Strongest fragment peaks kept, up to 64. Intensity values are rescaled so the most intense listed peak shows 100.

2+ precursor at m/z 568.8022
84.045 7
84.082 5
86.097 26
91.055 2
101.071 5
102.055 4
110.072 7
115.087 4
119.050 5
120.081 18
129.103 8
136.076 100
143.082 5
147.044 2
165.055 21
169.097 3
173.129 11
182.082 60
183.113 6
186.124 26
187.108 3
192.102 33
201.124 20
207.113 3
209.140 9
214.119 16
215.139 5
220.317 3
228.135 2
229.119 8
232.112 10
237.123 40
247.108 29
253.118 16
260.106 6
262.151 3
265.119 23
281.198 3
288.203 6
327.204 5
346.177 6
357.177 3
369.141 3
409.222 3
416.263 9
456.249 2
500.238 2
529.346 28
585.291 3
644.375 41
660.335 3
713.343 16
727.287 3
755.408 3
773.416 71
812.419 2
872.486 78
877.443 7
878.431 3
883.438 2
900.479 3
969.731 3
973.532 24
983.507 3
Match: YTVEDIQRL
Estimated confidence: 99%
PTMs: none | Backbone bonds with an ion: 7 of 8 | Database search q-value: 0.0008 | Species: Homo sapiens | Precursor neutral mass: 1135.590 Da
Assignments: 136.076 [imm. Y]; 872.486 [y7]; 773.416 [y6]; 644.375 [y5]; 237.123 [a2]; 247.108 [b2-H2O]; 529.346 [y4]; 86.097 [imm. L/I]; 973.532 [y8]; 265.119 [b2]; 201.124 [internal TV]; 173.129 [internal TV-CO]; 416.263 [y3]; 229.119 [internal VE]; 84.045 [imm. E-H2O]; 183.113 [internal TV-H2O]; 346.177 [b3-H2O]; 288.203 [y2]; 101.071 [imm. Q]; 102.055 [imm. E]; 357.177 [internal DIQ]; 755.408 [y6-H2O]

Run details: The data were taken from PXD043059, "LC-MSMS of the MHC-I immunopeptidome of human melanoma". In terms of species, the sample is from Homo sapiens. Experimental condition: extract: MHC class I immunoprecipitated peptides. Note that the peptides were measured with no protease digestion. Spectra were acquired on orbitrap.